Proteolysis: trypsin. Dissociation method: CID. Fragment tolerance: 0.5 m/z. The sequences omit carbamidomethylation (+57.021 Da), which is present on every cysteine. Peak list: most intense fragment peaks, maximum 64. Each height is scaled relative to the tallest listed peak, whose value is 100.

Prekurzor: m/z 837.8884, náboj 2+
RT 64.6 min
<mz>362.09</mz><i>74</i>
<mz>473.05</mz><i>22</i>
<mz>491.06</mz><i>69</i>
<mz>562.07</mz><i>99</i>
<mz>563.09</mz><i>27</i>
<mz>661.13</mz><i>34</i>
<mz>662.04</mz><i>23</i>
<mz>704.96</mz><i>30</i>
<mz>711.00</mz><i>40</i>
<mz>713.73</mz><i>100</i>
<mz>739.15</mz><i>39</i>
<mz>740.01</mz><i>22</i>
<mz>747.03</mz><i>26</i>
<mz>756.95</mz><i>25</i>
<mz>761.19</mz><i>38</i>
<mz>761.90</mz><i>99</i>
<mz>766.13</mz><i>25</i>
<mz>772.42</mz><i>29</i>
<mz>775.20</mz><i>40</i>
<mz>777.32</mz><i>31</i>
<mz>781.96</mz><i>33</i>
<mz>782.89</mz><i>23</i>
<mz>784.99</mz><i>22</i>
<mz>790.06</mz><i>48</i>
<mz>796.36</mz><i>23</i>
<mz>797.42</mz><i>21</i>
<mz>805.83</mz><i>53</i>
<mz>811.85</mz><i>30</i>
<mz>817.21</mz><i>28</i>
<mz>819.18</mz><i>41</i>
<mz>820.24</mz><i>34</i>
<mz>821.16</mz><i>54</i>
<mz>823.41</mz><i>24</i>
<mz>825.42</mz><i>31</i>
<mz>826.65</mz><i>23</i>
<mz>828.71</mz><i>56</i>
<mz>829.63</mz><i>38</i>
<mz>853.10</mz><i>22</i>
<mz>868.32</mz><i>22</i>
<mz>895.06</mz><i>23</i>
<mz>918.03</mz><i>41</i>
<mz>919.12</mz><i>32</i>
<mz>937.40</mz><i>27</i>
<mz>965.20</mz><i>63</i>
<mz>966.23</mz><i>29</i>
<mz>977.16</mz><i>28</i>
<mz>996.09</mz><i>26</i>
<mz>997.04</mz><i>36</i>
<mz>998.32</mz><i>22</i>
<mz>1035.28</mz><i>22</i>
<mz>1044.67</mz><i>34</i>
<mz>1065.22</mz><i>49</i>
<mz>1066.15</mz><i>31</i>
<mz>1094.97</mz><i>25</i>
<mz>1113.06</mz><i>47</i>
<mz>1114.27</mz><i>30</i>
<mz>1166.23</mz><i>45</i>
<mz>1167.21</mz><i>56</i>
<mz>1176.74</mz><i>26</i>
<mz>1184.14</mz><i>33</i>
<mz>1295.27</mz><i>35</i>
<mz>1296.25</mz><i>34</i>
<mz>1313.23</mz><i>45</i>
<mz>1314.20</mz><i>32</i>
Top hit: TFMETFQEVAESQK
Estimated probability: 99%
Modifications: none | Chemical formula: C73H111N17O26S | Monoisotopic mass: 1673.7607 Da | Matched intensity: 41% | Residues the ladder does not order: T1-F2, S12-K14
Ions assigned:
<mz>362.09</mz><i>74</i> = y3
<mz>473.05</mz><i>22</i> = y4-H2O
<mz>491.06</mz><i>69</i> = y4
<mz>562.07</mz><i>99</i> = y5
<mz>563.09</mz><i>27</i> = y5 iso1
<mz>661.13</mz><i>34</i> = y6
<mz>662.04</mz><i>23</i> = unassigned
<mz>704.96</mz><i>30</i> = unassigned
<mz>711.00</mz><i>40</i> = unassigned
<mz>713.73</mz><i>100</i> = y12^2
<mz>739.15</mz><i>39</i> = unassigned
<mz>740.01</mz><i>22</i> = unassigned
<mz>747.03</mz><i>26</i> = unassigned
<mz>756.95</mz><i>25</i> = b6
<mz>761.19</mz><i>38</i> = unassigned
<mz>761.90</mz><i>99</i> = unassigned
<mz>766.13</mz><i>25</i> = unassigned
<mz>772.42</mz><i>29</i> = unassigned
<mz>775.20</mz><i>40</i> = unassigned
<mz>777.32</mz><i>31</i> = unassigned
<mz>781.96</mz><i>33</i> = unassigned
<mz>782.89</mz><i>23</i> = unassigned
<mz>784.99</mz><i>22</i> = unassigned
<mz>790.06</mz><i>48</i> = y7
<mz>796.36</mz><i>23</i> = unassigned
<mz>797.42</mz><i>21</i> = unassigned
<mz>805.83</mz><i>53</i> = unassigned
<mz>811.85</mz><i>30</i> = unassigned
<mz>817.21</mz><i>28</i> = unassigned
<mz>819.18</mz><i>41</i> = unassigned
<mz>820.24</mz><i>34</i> = unassigned
<mz>821.16</mz><i>54</i> = unassigned
<mz>823.41</mz><i>24</i> = unassigned
<mz>825.42</mz><i>31</i> = unassigned
<mz>826.65</mz><i>23</i> = unassigned
<mz>828.71</mz><i>56</i> = precursor-H2O^2
<mz>829.63</mz><i>38</i> = unassigned
<mz>853.10</mz><i>22</i> = unassigned
<mz>868.32</mz><i>22</i> = unassigned
<mz>895.06</mz><i>23</i> = unassigned
<mz>918.03</mz><i>41</i> = y8
<mz>919.12</mz><i>32</i> = unassigned
<mz>937.40</mz><i>27</i> = unassigned
<mz>965.20</mz><i>63</i> = unassigned
<mz>966.23</mz><i>29</i> = unassigned
<mz>977.16</mz><i>28</i> = unassigned
<mz>996.09</mz><i>26</i> = b8-H2O
<mz>997.04</mz><i>36</i> = unassigned
<mz>998.32</mz><i>22</i> = unassigned
<mz>1035.28</mz><i>22</i> = unassigned
<mz>1044.67</mz><i>34</i> = unassigned
<mz>1065.22</mz><i>49</i> = y9
<mz>1066.15</mz><i>31</i> = y9 iso1
<mz>1094.97</mz><i>25</i> = unassigned
<mz>1113.06</mz><i>47</i> = b9
<mz>1114.27</mz><i>30</i> = unassigned
<mz>1166.23</mz><i>45</i> = y10
<mz>1167.21</mz><i>56</i> = unassigned
<mz>1176.74</mz><i>26</i> = unassigned
<mz>1184.14</mz><i>33</i> = b10
<mz>1295.27</mz><i>35</i> = y11
<mz>1296.25</mz><i>34</i> = y11 iso1
<mz>1313.23</mz><i>45</i> = b11
<mz>1314.20</mz><i>32</i> = b11 iso1